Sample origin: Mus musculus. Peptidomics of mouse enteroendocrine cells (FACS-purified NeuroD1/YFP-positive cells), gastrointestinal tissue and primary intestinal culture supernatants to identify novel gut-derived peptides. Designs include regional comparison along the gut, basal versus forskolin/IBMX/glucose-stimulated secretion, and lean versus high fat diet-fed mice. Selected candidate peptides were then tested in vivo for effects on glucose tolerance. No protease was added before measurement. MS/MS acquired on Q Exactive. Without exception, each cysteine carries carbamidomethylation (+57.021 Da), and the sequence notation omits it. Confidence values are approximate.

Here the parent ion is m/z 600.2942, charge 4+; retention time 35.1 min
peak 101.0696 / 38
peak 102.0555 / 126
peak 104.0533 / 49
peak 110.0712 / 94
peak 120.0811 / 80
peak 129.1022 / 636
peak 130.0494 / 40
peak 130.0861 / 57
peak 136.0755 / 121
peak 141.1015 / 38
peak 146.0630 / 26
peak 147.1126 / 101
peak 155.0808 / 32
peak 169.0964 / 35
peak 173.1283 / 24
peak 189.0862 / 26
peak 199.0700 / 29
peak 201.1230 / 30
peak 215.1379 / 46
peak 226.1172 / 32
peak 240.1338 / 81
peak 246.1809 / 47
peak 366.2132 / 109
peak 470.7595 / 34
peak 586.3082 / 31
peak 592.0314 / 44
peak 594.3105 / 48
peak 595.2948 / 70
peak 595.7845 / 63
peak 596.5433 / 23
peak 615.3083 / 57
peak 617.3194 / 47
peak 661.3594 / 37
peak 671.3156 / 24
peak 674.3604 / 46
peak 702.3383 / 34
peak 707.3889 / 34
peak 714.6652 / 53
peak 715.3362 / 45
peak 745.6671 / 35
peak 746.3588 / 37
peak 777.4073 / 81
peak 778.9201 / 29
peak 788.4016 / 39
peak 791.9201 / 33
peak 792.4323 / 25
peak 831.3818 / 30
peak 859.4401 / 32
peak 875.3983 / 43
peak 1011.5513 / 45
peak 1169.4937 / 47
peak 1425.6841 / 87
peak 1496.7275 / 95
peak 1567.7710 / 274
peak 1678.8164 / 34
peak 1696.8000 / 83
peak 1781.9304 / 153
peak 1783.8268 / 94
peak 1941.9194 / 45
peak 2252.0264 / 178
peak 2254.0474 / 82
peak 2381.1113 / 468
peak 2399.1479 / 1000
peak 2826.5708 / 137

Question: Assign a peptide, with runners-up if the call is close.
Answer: KQAESASEAAKKYMEENDQLK [0.99]

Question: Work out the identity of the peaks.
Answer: immonium Q (101.07); immonium E (102.06); immonium M (104.05); b2-H2O++ (120.08); y1-H2O (129.10); y1-NH3 (130.09); immonium Y (136.08); y1 (147.11); b2-NH3 (240.13); y15+++ (595.29); parent-H2O++++ (595.78); b6 (615.31); y5 (617.32); b7 (702.34); y19+++ (714.67); y6 (746.36); b8 (831.38); y7 (875.40); y9 (1169.49); y11 (1425.68); y12 (1496.73); y13 (1567.77); y14-H2O (1678.82); y14 (1696.80); y15 (1783.83); y17 (1941.92); b20 (2252.03)

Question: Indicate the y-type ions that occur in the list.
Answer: y1, y5, y6, y7, y9, y11, y12, y13, y14, y15, y17 and y19.

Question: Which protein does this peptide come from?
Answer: B-cell receptor-associated protein 31 (Bcap31, Q61335), residues 138 to 158.

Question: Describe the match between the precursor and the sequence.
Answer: Using the theoretical m/z of 600.2943, one obtains an error of -0.2 ppm.